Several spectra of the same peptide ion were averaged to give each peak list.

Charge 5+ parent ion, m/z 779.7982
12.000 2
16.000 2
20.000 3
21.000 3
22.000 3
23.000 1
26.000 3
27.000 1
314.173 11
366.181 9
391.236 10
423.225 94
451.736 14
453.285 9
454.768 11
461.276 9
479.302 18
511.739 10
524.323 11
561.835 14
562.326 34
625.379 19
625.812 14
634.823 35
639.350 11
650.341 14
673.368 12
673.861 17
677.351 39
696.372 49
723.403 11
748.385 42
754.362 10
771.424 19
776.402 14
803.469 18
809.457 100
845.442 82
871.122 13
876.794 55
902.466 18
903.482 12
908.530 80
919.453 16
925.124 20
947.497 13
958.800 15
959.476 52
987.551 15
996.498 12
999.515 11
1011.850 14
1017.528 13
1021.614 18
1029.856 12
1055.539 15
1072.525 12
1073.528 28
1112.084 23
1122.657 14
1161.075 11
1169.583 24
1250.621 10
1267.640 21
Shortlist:
1) KGGPLADGIVITPSHNPPEDGGIKYNPPNGGPADTNVTK (0.99)
Theoretical neutral mass: 3893.9548 Da
Protein: Phosphoglucomutase (pgm, P36938)
Species: Escherichia coli
Residues whose order the peaks leave open: K1-L5, P13-N16, E19-G22, K24-N26, N29-G30, N36-K39
Peak identities:
mz,ion
366.181,y7-NH3++
423.225,y8++
451.736,y9++
453.285,b5
454.768,b10++
461.276,y4
524.323,b6
561.835,b12++
562.326,y5
625.812,y13-NH3++
639.350,b7
677.351,y6
696.372,b8
748.385,y7
776.402,p-NH3^5
809.457,b9
845.442,y8
876.794,b26+++
902.466,y9
903.482,y9 M+1
908.530,b10
925.124,y27+++
958.800,y28+++
996.498,y29+++
1017.528,b31+++
1021.614,b11
1055.539,b22++
1072.525,y21++
1073.528,y11
1112.084,b23++
1122.657,b12
1161.075,y23-NH3++
1169.583,y23++
1250.621,y13-NH3
1267.640,y13

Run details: Species sampled: Escherichia coli. Method used for fragmentation: HCD.